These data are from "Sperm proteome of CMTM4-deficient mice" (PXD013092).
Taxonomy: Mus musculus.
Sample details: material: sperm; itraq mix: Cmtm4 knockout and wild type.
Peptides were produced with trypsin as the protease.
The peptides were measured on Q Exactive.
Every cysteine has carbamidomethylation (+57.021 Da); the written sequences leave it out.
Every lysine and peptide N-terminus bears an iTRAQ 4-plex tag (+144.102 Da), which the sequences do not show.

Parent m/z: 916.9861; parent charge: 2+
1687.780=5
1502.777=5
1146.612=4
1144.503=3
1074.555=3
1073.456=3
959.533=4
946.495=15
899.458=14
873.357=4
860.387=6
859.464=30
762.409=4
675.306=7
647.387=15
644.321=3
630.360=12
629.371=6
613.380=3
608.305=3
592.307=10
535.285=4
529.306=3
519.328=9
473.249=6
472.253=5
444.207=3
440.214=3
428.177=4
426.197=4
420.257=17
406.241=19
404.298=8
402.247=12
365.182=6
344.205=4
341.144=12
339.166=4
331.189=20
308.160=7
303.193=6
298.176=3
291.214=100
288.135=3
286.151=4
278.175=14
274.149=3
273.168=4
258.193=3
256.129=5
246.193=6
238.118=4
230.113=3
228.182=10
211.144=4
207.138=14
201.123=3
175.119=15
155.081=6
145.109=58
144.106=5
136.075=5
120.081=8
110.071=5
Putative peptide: WPGTTSLSPDQVEK
Probability: 0.99
Formula: C76[13C]6H129N19[15N]2O26
Monoisotopic mass: 1831.9560 Da
Precursor mass error: +0.9 ppm
Share of listed intensity explained: 59%
Backbone bonds with an ion: 9 of 13
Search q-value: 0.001
Protein match: Leucine rich repeat containing 37 (Lrrc37, A2A9H6)
Location: 2662-2675
Protein's organism: Mus musculus
Precursor neutral mass: 1831.958 Da
Stretches of unproven order: P2-T5, S6-L7
Assignments:
291.214	y1
420.257	y2
519.328	y3
647.387	y4
762.409	y5
859.464	y6
946.495	y7
1146.612	y9
1502.777	y13
331.189	b1
402.247	y2-H2O
629.371	y4-H2O
630.360	y4-NH3
303.193	a1
155.081	internal PG
201.123	internal SL
238.118	internal PGT-H2O
256.129	internal PGT
298.176	internal LSP
341.144	internal PDQ
428.177	internal SPDQ
440.214	internal PDQV
444.207	internal PGTTS
145.109	whole tag